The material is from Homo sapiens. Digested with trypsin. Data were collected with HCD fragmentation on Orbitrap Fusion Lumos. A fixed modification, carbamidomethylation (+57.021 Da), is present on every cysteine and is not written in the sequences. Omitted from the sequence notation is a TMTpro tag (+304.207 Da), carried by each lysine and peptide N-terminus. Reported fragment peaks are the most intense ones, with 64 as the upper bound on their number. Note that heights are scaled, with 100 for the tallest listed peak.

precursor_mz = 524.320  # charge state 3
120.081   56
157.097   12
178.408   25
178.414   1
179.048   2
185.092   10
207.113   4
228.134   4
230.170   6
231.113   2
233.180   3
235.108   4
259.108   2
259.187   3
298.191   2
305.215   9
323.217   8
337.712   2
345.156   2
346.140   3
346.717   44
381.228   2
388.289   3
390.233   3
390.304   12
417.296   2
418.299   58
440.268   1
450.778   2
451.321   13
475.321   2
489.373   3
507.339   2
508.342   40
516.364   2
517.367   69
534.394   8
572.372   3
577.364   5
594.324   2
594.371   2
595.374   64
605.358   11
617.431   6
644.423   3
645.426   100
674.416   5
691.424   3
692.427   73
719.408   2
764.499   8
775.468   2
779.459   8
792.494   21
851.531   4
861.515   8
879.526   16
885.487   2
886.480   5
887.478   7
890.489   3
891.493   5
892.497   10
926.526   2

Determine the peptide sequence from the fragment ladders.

The neutral mass calculated from the precursor m/z 524.320 and charge 3+ is 1569.938 Da.

y ladder, read from the C-terminal end, beginning with water plus a proton (19.018):
y1 451.321: +432.303 = K(+304.21)
y2 508.342: +57.021 = G
y3 595.374: +87.032 = S
y4 692.427: +97.053 = P
y5 779.459: +87.032 = S
y6 926.526: +147.067 = F
Intact peptide (MH+) less the final y ion: 644.42 = a gap (residues unknown)

b ladder from the N-terminus, baseline proton = 1.007:
b1 418.299: +417.292 = L/I with the terminal +304.21
b2 517.367: +99.068 = V
b3 645.426: +128.059 = Q
b4 792.494: +147.068 = F
b5 879.526: +87.032 = S

The matched peptide is IVQFSPSGK, calculated mass 1569.938 Da. Telling L from I takes more than these masses.

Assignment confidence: almost certain
Fragment matches: 451.321 is y1 | 508.342 is y2 | 595.374 is y3 | 298.191 is y3²⁺ | 692.427 is y4 | 346.717 is y4²⁺ | 779.459 is y5 | 390.233 is y5²⁺ | 926.526 is y6 | 418.299 is b1 | 517.367 is b2 | 645.426 is b3 | 792.494 is b4 | 879.526 is b5 | 577.364 is y3-H2O | 674.416 is y4-H2O | 337.712 is y4-H2O²⁺ | 381.228 is y5-H2O²⁺ | 775.468 is b4-NH3 | 861.515 is b5-H2O | 390.304 is a1 | 489.373 is a2 | 617.431 is a3 | 764.499 is a4 | 851.531 is a5 | 157.097 is internal-SP-CO | 185.092 is internal-SP | 207.113 is internal-FS-CO | 228.134 is internal-VQ | 235.108 is internal-FS | 120.081 is F immonium | 305.215 is tag ion